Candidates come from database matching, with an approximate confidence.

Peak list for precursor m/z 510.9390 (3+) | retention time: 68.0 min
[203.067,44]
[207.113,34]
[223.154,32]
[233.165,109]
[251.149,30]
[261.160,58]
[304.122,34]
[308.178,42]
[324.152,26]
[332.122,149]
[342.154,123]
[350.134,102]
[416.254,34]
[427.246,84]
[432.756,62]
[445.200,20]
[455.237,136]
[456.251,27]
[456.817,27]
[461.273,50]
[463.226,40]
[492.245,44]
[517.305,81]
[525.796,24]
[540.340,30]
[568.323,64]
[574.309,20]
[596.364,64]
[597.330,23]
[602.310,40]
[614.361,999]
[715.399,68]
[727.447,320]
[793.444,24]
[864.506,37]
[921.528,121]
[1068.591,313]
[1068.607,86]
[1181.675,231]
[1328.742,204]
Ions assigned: 203.067 [b2+] | 223.154 [internal-HL-CO] | 233.165 [internal-FI-CO] | 251.149 [internal-HL] | 261.160 [internal-FI] | 332.122 [b3-H2O+] | 342.154 [internal-FGH] | 350.134 [b3+] | 416.254 [y3+] | 432.756 [y7++] | 445.200 [b4-H2O+] | 455.237 [internal-IFGH] | 461.273 [y8++] | 463.226 [b4+] | 517.305 [y4+] | 525.796 [y9-H2O++] | 597.330 [y5-NH3+] | 614.361 [y5+] | 727.447 [y6+] | 864.506 [y7+] | 921.528 [y8+] | 1068.591 [y9+] | 1181.675 [y10+] | 1328.742 [y11+]
First choice: DSFIFGHLPTIQR
Probability correct: 0.50
Other contenders: DSFLFGHLPTIQR [0.50]

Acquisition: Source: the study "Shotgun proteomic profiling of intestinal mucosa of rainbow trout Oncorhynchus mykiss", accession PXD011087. The sample was prepared from Oncorhynchus mykiss. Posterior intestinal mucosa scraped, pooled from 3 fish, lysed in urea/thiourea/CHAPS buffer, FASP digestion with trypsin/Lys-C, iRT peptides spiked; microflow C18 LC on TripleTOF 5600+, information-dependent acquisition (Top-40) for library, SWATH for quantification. Sample details: material: posterior intestinal mucosa; treatment: Yersinia ruckeri biotype 2 (A7959-11) bath exposure; time: 3 days post exposure; extract: FASP tryptic digest. Proteins were digested with trypsin. Spectra were acquired on TripleTOF 5600.